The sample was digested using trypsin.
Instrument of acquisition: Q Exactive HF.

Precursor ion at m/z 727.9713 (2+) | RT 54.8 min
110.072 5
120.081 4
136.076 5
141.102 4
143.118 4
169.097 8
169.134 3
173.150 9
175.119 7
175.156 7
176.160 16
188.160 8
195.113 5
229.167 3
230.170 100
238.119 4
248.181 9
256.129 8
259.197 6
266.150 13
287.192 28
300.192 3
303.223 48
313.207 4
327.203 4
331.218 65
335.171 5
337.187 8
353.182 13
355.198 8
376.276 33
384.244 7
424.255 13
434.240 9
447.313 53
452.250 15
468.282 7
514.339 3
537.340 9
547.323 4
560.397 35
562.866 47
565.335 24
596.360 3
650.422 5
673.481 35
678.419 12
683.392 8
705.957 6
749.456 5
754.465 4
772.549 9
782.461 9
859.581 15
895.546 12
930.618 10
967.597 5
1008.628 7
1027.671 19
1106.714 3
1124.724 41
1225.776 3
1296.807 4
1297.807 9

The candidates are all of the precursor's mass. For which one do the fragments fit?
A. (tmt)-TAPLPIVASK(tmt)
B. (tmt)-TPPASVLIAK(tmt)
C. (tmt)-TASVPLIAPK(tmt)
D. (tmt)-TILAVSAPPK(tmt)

Answer: B
The matched b and y ions number 4 for A, 17 for B, 4 for C and 4 for D.

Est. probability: 99%
Peak assignments:
mz,ion
141.102,internal-PA-CO
169.097,internal-PA
195.113,internal-PP
230.170,cleaved tag
238.119,internal-PAS-H2O
256.129,internal-PAS
266.150,internal-PPA
300.192,internal-SVL
303.223,a1
331.218,b1
353.182,internal-PPAS
355.198,internal-PASV
376.276,y1
447.313,y2
452.250,internal-PPASV
468.282,internal-PASVL
514.339,y8^2
560.397,y3
562.866,y9^2
565.335,internal-PPASVL
596.360,b4
673.481,y4
683.392,b5
754.465,a6
772.549,y5
782.461,b6
859.581,y6
895.546,b7
930.618,y7
1008.628,b8
1027.671,y8
1106.714,y9-H2O
1124.724,y9